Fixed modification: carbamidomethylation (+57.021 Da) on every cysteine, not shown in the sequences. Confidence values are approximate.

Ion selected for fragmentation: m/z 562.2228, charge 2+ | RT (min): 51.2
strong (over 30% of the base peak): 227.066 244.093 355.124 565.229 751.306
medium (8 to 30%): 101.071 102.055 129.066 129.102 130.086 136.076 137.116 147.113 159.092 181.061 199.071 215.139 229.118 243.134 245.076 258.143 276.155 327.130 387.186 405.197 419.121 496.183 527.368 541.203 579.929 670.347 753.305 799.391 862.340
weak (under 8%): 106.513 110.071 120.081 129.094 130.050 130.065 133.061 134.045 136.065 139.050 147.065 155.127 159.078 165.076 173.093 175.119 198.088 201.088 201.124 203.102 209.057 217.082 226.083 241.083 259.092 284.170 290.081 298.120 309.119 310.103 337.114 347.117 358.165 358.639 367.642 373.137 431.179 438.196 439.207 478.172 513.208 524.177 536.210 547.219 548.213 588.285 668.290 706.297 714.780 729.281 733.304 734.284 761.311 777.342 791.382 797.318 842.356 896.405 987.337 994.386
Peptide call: EN[+0.9840]QWCEEK - favoured; ENQ[+0.9840]WCEEK - outside chance
These differ only in where the modification sits.
Observed mass: 1122.431 Da
Explained peaks (first sequence): {"147.113": "y1", "276.155": "y2", "405.197": "y3", "565.229": "y4", "751.306": "y5", "994.386": "y7", "245.076": "b2", "373.137": "b3", "129.102": "y1-H2O", "130.086": "y1-NH3", "258.143": "y2-H2O", "387.186": "y3-H2O", "547.219": "y4-H2O", "734.284": "y5-NH3", "367.642": "y5-NH3^2", "862.340": "y6-NH3", "431.179": "y6-H2O^2", "227.066": "b2-H2O", "355.124": "b3-H2O", "541.203": "b4-H2O", "102.055": "a1", "217.082": "a2", "241.083": "int EE-H2O", "244.093": "int N[+0.9840]Q", "259.092": "int EE", "290.081": "int CE", "347.117": "int WC", "419.121": "int CEE", "101.071": "Imm-Q", "159.092": "Imm-W"}

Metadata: The sample was sourced from Homo sapiens. Protein cleavage by trypsin. How were the ions fragmented? By HCD.